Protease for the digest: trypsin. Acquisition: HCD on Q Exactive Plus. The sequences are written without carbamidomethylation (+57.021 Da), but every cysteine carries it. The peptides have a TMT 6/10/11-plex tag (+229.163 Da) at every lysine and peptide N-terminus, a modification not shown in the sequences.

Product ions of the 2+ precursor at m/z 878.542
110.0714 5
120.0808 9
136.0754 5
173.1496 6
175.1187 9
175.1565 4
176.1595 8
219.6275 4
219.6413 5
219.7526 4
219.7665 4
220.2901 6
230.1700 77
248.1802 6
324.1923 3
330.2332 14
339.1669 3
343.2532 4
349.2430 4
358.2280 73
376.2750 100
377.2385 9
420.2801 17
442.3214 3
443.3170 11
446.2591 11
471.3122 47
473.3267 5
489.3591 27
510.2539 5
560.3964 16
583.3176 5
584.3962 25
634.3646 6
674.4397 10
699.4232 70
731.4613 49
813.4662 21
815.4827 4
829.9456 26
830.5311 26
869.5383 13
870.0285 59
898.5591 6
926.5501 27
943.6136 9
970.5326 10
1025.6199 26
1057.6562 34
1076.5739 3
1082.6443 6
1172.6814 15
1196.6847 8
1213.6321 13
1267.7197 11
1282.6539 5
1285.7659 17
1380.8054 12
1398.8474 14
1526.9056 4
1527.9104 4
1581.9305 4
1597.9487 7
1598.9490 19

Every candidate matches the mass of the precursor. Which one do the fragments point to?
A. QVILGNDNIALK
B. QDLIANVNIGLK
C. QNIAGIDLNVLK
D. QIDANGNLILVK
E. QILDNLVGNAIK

Answer: E
Matched b and y ions stand at 8 for A, 8 for B, 6 for C, 6 for D and 22 for E.

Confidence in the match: 99%
Peak labels: 230.1700 = whole tag, 330.2332 = a1, 358.2280 = b1, 376.2750 = y1, 443.3170 = a2, 471.3122 = b2, 489.3591 = y2, 560.3964 = y3, 584.3962 = b3, 674.4397 = y4, 699.4232 = b4, 731.4613 = y5, 813.4662 = b5, 830.5311 = y6, 869.5383 = precursor-H2O++, 870.0285 = precursor-NH3++, 898.5591 = a6, 926.5501 = b6, 943.6136 = y7, 1025.6199 = b7, 1057.6562 = y8, 1082.6443 = b8, 1172.6814 = y9, 1196.6847 = b9, 1267.7197 = b10, 1285.7659 = y10, 1380.8054 = b11, 1398.8474 = y11